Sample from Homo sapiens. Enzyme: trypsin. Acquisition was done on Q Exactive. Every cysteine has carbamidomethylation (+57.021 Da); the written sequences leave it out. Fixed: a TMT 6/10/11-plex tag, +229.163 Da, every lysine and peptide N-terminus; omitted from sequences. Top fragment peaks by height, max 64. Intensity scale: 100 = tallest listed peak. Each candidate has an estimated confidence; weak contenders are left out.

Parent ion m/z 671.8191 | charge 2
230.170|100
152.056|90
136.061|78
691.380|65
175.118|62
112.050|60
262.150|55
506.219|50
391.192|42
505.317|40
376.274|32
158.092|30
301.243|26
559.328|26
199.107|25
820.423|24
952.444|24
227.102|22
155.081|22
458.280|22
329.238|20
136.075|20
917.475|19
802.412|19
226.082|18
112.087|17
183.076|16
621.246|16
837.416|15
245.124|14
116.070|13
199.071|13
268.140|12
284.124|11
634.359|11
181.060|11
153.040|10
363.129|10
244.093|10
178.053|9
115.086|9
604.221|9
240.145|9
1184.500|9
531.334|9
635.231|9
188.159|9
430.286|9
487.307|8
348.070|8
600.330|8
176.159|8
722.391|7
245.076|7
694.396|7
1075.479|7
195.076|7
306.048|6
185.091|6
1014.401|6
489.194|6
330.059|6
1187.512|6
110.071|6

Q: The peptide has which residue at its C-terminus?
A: R, that is, arginine.

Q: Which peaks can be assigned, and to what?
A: 112.087 (immonium R-NH3), 136.075 (immonium Y), 158.092 (y1-NH3), 175.118 (y1), 230.170 (tag ion), 245.124 (y2-NH3), 262.150 (y2), 301.243 (a1), 329.238 (b1), 391.192 (y3), 430.286 (a2), 458.280 (b2), 489.194 (y4-NH3), 506.219 (y4), 531.334 (a3), 559.328 (b3), 604.221 (y5-NH3), 621.246 (y5), 694.396 (a4), 722.391 (b4), 837.416 (b5), 952.444 (b6), 1014.401 (y8)

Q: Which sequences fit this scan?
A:
* VETYN(deam)DESR (0.99)

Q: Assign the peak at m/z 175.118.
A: The signal at m/z 175.118 corresponds to y1, namely the last residue (R), charge 1+.

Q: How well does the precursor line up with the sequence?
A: Theoretical m/z = 671.8198, thus error = -1.1 ppm.

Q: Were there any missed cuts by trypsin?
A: No, none.

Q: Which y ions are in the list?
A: y1, y2, y3, y4, y5 and y8.